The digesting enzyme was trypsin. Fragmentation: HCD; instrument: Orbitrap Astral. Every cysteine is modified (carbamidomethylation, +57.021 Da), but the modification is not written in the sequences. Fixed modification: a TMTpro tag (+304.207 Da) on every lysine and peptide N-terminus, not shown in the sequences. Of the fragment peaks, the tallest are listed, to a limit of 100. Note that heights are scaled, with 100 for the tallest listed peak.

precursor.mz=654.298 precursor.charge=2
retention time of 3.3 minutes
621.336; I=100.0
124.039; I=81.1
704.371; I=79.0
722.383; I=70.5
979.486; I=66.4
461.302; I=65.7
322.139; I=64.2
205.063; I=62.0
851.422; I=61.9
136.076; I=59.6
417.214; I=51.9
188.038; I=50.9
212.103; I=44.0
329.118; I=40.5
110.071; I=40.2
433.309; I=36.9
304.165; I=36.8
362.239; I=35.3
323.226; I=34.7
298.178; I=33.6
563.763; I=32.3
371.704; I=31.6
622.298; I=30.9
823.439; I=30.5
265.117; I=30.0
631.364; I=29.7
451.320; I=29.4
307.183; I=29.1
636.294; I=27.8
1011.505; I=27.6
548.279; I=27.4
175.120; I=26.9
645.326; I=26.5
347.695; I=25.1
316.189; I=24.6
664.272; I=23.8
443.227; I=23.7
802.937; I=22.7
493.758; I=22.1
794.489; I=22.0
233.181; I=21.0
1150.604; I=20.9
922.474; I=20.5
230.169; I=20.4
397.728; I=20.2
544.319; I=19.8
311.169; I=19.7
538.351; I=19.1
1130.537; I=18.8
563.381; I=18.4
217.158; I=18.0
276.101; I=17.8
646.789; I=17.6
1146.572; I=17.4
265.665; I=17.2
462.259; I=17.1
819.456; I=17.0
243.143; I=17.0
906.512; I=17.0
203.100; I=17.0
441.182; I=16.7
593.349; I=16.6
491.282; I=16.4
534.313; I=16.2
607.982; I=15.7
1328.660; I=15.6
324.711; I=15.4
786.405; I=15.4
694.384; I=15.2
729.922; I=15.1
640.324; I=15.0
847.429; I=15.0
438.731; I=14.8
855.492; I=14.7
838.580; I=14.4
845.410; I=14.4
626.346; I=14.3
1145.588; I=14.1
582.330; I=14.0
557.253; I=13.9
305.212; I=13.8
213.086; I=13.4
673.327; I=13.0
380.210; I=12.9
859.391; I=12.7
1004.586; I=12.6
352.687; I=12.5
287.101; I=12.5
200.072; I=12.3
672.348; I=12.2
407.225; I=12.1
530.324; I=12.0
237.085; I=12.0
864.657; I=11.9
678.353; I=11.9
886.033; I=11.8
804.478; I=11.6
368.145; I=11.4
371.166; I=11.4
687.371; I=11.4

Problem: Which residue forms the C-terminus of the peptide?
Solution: Y, tyrosine.

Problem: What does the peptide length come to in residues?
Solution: A total of 9 residues.

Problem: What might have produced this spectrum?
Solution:
1. GVCTEAGM(+15.99)Y (0.99)

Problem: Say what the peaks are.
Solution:
ion	m/z
b3	621.34
b4-H2O	704.37
b4	722.38
b7	979.49
b2	461.30
y3-CH4SO	322.14
b5	851.42
imm. Y	136.08
y2	329.12
a2	433.31
b1	362.24
precursor-CH4SO++	622.30
y2-CH4SO	265.12
b6	922.47
AGM(+15.99) internal	276.10
a3	593.35
a4	694.38
whole tag	305.21

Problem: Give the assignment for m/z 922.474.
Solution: Ion b6 is the peak at m/z 922.474: the first 6 residues (GVCTEA), charge 1+.